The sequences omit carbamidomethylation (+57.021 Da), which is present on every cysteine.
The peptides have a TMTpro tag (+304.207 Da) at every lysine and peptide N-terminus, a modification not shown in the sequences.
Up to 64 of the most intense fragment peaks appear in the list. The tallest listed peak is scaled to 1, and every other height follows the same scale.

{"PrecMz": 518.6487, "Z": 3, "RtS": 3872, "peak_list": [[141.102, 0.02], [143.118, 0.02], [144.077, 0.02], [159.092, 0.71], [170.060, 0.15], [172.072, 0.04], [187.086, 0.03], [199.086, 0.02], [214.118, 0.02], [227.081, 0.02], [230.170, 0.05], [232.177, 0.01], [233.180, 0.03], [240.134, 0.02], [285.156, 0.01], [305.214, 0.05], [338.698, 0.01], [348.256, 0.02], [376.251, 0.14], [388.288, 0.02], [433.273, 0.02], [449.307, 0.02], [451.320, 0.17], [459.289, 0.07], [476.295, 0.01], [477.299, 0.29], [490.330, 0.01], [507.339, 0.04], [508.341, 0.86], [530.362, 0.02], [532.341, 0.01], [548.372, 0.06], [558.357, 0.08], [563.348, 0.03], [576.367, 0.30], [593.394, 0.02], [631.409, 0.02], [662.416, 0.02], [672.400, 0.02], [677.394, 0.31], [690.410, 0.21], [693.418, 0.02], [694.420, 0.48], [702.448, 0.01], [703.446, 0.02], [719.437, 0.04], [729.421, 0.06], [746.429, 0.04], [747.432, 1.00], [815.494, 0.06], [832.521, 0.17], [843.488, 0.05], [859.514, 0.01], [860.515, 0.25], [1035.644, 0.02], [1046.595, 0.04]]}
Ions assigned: 451.320 y(1) +K; 508.341 y(2) +G; 694.420 y(3) +W; 376.251 b(1) +A; 477.299 b(2) +T; 576.367 b(3) +V; 690.410 b(4) +N; 747.432 b(5) +G; 860.515 b(6) +L; 1046.595 b(7) +W; 490.330 y(2)-H2O; 677.394 y(3)-NH3; 459.289 b(2)-H2O; 558.357 b(3)-H2O; 672.400 b(4)-H2O; 729.421 b(5)-H2O; 843.488 b(6)-NH3; 348.256 a(1); 449.307 a(2); 548.372 a(3); 662.416 a(4); 719.437 a(5); 832.521 a(6); 144.077 NG-CO internal; 172.072 NG internal; 214.118 VN internal; 285.156 NGL internal; 159.092 imm W; 305.214 cleaved tag
Candidate peptides: {"ATVNGLWGK": "99%"}
Modified residues: only the fixed ones; Molecular formula: C59[13C]14H118N14[15N]4O18; Mass error: +1.3 ppm; Matched intensity: 88%; Bond coverage: 8 of 8; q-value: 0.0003; Precursor neutral mass: 1552.924 Da

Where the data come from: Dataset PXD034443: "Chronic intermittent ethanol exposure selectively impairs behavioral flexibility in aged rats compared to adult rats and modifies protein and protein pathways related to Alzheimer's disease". Taxon: Rattus norvegicus. Experimental condition: material: hippocampus; time: aged (70 weeks old at start); tmt mix: ethanol gavage and water gavage rats; fraction: 18. The peptides come from proteins digested with trypsin. Mass spectrometer: Q Exactive HF.